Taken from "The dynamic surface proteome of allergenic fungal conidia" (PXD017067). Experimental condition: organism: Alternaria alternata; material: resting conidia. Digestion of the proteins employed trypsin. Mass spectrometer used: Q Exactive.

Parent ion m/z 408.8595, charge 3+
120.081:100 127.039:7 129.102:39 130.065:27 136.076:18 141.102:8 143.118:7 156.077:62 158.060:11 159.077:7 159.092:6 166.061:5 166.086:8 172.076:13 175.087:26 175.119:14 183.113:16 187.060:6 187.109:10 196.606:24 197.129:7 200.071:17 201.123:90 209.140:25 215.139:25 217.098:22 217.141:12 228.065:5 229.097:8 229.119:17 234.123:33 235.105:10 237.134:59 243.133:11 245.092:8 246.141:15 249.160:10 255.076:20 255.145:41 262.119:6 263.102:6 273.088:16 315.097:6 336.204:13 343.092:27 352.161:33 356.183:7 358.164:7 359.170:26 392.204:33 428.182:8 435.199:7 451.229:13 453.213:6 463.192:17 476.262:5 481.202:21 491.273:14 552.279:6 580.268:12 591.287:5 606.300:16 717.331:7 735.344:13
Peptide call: NFDLEDVHVH, 0.99
Calculated mass: 1223.5571 Da
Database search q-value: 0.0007
Measured neutral mass: 1223.557 Da
Termini: one end was not made by the enzyme
Order not fixed by the main ion series: N1-F2, D3-L4
Labelled peaks: [(156.077, "y1"), (255.145, "y2"), (392.204, "y3"), (196.606, "y3 2+"), (491.273, "y4"), (246.141, "y4 2+"), (606.300, "y5"), (735.344, "y6"), (262.119, "b2"), (237.134, "y2-H2O"), (717.331, "y6-H2O"), (359.170, "y6-H2O 2+"), (245.092, "b2-NH3"), (234.123, "a2"), (336.204, "internal VHV"), (352.161, "internal DVH"), (358.164, "internal DLE"), (451.229, "internal DVHV"), (481.202, "internal EDVH"), (120.081, "F immonium")]